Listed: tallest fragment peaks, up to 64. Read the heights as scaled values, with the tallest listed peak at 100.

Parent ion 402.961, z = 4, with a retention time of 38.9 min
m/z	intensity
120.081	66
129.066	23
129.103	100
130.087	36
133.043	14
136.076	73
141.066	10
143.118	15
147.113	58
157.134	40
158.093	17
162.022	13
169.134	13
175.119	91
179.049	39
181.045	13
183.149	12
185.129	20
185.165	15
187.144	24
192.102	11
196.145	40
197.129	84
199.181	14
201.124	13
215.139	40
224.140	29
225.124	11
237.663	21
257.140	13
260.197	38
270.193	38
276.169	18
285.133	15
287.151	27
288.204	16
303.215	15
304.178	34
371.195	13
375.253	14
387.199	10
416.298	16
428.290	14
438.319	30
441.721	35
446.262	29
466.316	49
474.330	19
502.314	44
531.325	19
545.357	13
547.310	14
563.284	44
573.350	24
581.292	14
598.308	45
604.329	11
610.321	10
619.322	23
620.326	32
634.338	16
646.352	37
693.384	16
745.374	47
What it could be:
* QLLESGVHFGHQTR - high
Modifications: none | Calculated monoisotopic mass: 1607.8168 Da | Matched intensity: 23% | Backbone bonds with an ion: 6 of 13 | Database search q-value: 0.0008 | Observed mass: 1607.815 Da | Residues the ladder does not order: Q1-E4, S5-V7, G10-Q12
Identified fragments: 175.119 y1 +R | 276.169 y2 +T | 598.308 y5 +GHQ | 745.374 y6 +F | 441.721 y7++ +H | 563.284 y10++ +SGV | 158.093 y1-NH3 | 387.199 y3-NH3 | 224.140 b2-H2O | 225.124 b2-NH3 | 610.321 b6-H2O | 120.081 immonium F

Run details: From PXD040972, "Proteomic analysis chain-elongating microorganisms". Recorded for this sample: organism: Clostridium kluyveri-dominated enrichment culture; material: cell pellet; medium: mineral medium. The peptides come from proteins digested with trypsin. Spectra from Q Exactive, fragmentation method HCD.